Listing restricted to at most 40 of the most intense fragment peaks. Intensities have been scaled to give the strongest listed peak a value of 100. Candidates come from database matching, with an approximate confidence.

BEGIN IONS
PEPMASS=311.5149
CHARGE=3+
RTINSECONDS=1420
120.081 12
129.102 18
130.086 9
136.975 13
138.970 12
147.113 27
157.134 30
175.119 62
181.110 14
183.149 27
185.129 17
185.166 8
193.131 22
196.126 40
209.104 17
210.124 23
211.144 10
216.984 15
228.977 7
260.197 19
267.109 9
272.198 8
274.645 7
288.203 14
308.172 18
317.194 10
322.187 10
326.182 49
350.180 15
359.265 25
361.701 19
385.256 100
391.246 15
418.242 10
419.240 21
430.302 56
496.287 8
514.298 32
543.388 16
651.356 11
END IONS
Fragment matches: y1 (175.12), y2 (288.20), y3 (385.26), y3²⁺ (193.13), y4 (514.30), y5 (651.36), y5²⁺ (326.18), y6²⁺ (361.70), y7²⁺ (418.24), b2 (211.14), b4 (419.24), b4²⁺ (210.12), b5²⁺ (274.65), y4-H2O (496.29), a2 (183.15), a4 (391.25), internal-LA-CO (157.13), internal-AH-CO (181.11), internal-LA (185.13), internal-AH (209.10), internal-HE (267.11), internal-LAH (322.19)
Best candidate: PLAHEPIR
Match confidence: firm
Lower-ranked matches: n/a
Modifications: none
Chemical formula: C42H69N13O11
Precursor mass error: -1.2 ppm
Intensity explained: 62%
Backbone bonds with an ion: 7 of 7
Measured neutral mass: 931.523 Da
Stretches of unproven order: none

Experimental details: Recorded for this sample: organism: Metallosphaera javensis and Candidatus Micrarchaeota ARM-1; material: whole cells; treatment: co-culture with symbiont ARM-1. For digestion, trypsin was used. Spectra were recorded on Orbitrap Exploris 480 using HCD fragmentation.